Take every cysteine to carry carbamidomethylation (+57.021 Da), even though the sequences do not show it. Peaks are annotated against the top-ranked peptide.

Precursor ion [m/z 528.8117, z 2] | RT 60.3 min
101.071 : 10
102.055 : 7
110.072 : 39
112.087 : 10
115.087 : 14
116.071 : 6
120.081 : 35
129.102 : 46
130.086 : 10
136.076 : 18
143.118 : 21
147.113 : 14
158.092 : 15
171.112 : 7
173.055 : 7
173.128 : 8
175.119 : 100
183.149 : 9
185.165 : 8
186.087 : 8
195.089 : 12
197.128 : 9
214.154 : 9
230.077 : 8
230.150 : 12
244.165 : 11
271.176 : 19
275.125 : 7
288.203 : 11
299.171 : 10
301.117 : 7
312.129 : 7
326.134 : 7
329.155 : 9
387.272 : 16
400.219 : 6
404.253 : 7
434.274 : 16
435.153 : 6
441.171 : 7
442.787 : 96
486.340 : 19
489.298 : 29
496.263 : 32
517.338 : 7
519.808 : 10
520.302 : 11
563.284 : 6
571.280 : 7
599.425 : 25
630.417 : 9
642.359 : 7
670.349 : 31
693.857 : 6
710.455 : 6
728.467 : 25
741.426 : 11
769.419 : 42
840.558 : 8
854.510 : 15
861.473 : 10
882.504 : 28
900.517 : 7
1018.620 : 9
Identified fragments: [(175.119, "y1"), (288.203, "y2"), (387.272, "y3"), (486.340, "y4"), (599.425, "y5"), (728.467, "y6"), (442.787, "y7(2+)"), (173.055, "b2"), (329.155, "b3"), (571.280, "b5"), (670.349, "b6"), (769.419, "b7"), (882.504, "b8"), (158.092, "y1-NH3"), (271.176, "y2-NH3"), (710.455, "y6-H2O"), (434.274, "y7-NH3(2+)"), (312.129, "b3-NH3"), (441.171, "b4-NH3"), (642.359, "a6"), (741.426, "a7"), (854.510, "a8"), (519.808, "precursor-H2O(2+)"), (520.302, "precursor-NH3(2+)"), (102.055, "E immonium"), (112.087, "R-NH3 immonium")]
Ranked matches:
- GDRELVVLR (secure, 99%)
Mods: none
Precursor mass error: +0.1 ppm
Intensity explained: 53%
Source protein: Ankyrin-1 (Ank1, Q02357)
Protein positions: 998-1006
Protein's organism: Mus musculus
Precursor neutral mass: 1055.609 Da
Residues whose order the peaks leave open: G1-D2

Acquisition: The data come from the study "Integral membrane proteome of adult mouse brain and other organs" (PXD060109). The sample analysed here came from Mus musculus. Experimental condition: genotype: wild type; material: lung; extract: integral membrane fraction (carbonate-extracted); time: adult. Peptides were produced with trypsin as the protease.